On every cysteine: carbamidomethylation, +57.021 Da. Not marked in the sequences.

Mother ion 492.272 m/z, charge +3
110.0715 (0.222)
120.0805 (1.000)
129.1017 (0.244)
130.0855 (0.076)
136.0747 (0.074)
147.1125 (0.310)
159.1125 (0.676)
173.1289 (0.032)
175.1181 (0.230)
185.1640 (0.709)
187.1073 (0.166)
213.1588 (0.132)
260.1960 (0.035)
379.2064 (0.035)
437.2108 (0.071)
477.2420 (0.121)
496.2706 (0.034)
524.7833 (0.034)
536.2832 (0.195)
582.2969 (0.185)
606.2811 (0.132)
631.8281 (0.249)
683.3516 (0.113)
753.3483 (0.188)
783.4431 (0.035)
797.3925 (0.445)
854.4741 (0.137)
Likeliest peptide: IVVDGHAAYFAAIK
Match probability: 0.99
Could also be: -
Modifications: none; Calculated mass: 1473.7980 Da; Explained intensity: 59%; From protein: Oxaloacetate decarboxylase (PP_1389, Q88N27); Location: 230-243; Protein's organism: Pseudomonas putida; Precursor neutral mass: 1473.794 Da
Peak identities: H immonium at 110.0715 | F immonium at 120.0805 | y1-H2O at 129.1017 | y1-NH3 at 130.0855 | Y immonium at 136.0747 | y1 at 147.1125 | a2 at 185.1640 | b2 at 213.1588 | y2 at 260.1960 | y9^2 at 496.2706 | y10^2 at 524.7833 | y11^2 at 582.2969 | y12^2 at 631.8281 | y7 at 783.4431 | y8 at 854.4741

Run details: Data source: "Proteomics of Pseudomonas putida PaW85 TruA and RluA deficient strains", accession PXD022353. Material from Pseudomonas putida KT2440 was analysed. Sample details: strain: PaW85 (KT2440 isogenic); material: whole cells; genotype: rluA deletion; medium: M9 glucose + casamino acids; time: mid-log phase. enzyme=trypsin. The data come from LTQ Orbitrap XL.